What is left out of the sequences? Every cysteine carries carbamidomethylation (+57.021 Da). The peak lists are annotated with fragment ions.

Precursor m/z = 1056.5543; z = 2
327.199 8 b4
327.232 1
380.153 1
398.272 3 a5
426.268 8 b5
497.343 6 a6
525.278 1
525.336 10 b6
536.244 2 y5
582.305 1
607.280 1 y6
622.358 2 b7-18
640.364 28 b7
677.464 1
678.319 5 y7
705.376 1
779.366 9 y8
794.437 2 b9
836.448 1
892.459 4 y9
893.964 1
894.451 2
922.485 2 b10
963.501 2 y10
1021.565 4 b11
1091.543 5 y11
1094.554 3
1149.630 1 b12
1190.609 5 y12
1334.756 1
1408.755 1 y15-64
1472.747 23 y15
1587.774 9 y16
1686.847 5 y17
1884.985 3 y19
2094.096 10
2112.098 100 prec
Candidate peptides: {"GVAVVVDPGQVQAITAANGM(ox)AK": 0.99}
Modified residues: oxidation on M20
Theoretical neutral mass: 2111.1045 Da
Precursor mass error: -4.9 ppm
Bonds covered: 14 of 21
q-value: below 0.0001
Observed mass: 2111.094 Da

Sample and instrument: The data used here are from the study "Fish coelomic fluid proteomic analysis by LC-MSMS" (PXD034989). Digested with trypsin. The data come from timsTOF Pro.